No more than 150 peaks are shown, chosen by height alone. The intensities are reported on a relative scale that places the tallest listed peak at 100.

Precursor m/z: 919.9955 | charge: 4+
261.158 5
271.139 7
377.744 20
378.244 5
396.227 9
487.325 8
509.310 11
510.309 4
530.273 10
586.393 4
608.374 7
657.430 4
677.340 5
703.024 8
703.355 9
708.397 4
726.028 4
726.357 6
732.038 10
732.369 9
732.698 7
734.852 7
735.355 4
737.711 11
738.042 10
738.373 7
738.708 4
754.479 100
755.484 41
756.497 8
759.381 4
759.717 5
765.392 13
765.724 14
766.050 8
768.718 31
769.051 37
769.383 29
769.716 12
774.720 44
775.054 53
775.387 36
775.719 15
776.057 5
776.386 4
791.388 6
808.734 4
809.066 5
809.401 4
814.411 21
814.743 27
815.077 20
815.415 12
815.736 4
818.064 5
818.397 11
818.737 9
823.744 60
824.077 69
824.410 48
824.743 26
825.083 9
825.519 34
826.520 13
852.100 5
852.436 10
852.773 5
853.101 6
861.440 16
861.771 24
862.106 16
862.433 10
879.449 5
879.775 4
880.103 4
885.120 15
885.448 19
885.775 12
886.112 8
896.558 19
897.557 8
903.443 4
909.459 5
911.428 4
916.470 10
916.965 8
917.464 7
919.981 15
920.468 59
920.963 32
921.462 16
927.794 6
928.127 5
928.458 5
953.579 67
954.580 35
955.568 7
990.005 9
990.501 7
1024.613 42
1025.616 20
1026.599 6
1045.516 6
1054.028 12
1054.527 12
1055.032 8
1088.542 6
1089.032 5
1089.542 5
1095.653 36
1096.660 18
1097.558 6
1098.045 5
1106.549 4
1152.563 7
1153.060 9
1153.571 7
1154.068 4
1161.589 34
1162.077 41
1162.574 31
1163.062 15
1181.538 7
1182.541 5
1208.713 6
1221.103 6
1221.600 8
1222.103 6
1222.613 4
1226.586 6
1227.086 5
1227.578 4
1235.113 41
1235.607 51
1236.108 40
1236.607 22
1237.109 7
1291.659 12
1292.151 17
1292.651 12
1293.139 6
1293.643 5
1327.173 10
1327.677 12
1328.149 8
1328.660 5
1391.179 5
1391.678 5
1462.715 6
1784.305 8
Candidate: [Acetyl]-MLSRPKPGESEVDLLHFQSQFLAAGAAPAVQLVK - very strong
Molecular formula: C166H266N44O48S
Precursor error: +2.2 ppm
Backbone bonds with an ion: 19 of 33
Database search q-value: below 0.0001
Protein: RNA polymerase II-associated protein 1 (RPAP1, Q9BWH6)
Residues: 1-34
Neutral mass: 3675.953 Da
Residues whose order the peaks leave open: M1-R4, P5-V12, L15-H16, Q31-K34
Annotated peaks: 754.479 y7, 824.077 b21+++ 13C, 953.579 y10, 823.744 b21+++, 775.054 b20+++ 13C, 1235.607 b21++ 13C, 824.410 b21+++ 13C2, 774.720 b20+++, 1024.613 y11, 1235.113 b21++, 755.484 y7 13C, 1236.108 b21++ 13C2, 775.387 b20+++ 13C2, 1095.653 y12, 954.580 y10 13C, 825.519 y8, 1161.589 b20++, 824.743 b21+++ 13C3, 861.771 b22+++ 13C, 1236.607 b21++ 13C3, 1025.616 y11 13C, 377.744 y7++, 896.558 y9, 885.448 b23+++ 13C, 1096.660 y12 13C, 1292.151 b22++ 13C, 861.440 b22+++, 862.106 b22+++ 13C2, 775.719 b20+++ 13C3, 885.120 b23+++, 826.520 y8 13C, 1291.659 b22++, 1054.527 b18++ 13C, 1327.677 b23++ 13C, 1054.028 b18++, 1292.651 b22++ 13C2, 885.775 b23+++ 13C2, 509.310 PAVQL internal, 862.433 b22+++ 13C3, 916.470 b16++, 530.273 b4, 1327.173 b23++, 732.038 b19+++, 1153.060 b20-H2O++ 13C, 703.355 b18+++ 13C, 732.369 b19+++ 13C, 990.005 b17++, 1055.032 b18++ 13C2, 487.325 y4, 897.557 y9 13C, 916.965 b16++ 13C, 886.112 b23+++ 13C3, 703.024 b18+++, 990.501 b17++ 13C, 917.464 b16++ 13C2, 271.139 AAGA internal, 1152.563 b20-H2O++, 1153.571 b20-H2O++ 13C2, 608.374 PAVQLV internal, 734.852 b13++, 732.698 b19+++ 13C2, 1097.558 b19++, 1045.516 b18-NH3++, 791.388 b14++, 927.794 b25+++, 1208.713 y13, 1088.542 b19-H2O++, 378.244 y7++ 13C, 1391.179 b25++, 261.158 FL internal, 928.458 b25+++ 13C2, 1391.678 b25++ 13C, 677.340 b12++, 928.127 b25+++ 13C, 586.393 y5, 735.355 b13++ 13C, 510.309 PAVQL internal 13C, 1154.068 b20-H2O++ 13C3, 657.430 y6

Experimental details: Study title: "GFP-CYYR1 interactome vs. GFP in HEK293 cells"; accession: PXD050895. This one is from Homo sapiens. Experimental condition: strain: HEK293; material: cell lysate; extract: GFP-Trap affinity pull-down. The digestion used trypsin. Which instrument and fragmentation? Q Exactive HF-X and HCD.